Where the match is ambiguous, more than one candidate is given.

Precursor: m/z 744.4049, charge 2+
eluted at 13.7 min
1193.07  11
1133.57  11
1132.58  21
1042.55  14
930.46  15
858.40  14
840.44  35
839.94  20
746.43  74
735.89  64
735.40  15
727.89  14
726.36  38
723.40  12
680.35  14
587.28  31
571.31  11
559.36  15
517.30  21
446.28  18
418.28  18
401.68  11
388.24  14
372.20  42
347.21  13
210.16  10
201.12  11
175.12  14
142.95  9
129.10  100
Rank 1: KAFVLADPEERGR (confident)
PTMs: none | Share of listed intensity explained: 41% | Protein match: Glycine--tRNA ligase beta subunit (glyS, A0A8S0VYY1)
Peaks accounted for: 175.12 y1, 347.21 b3, 372.20 y6++, 388.24 y3, 418.28 a4, 446.28 b4, 559.36 b5, 571.31 y10++, 680.35 y12++, 726.36 y6-NH3, 735.40 precursor-H2O++, 735.89 precursor-NH3++, 858.40 y7

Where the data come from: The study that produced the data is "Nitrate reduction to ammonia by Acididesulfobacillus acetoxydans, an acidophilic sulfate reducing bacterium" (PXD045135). Material from Acididesulfobacillus acetoxydans was analysed. Protease used: trypsin. Fragment spectra were generated by HCD and measured on Orbitrap Exploris 480.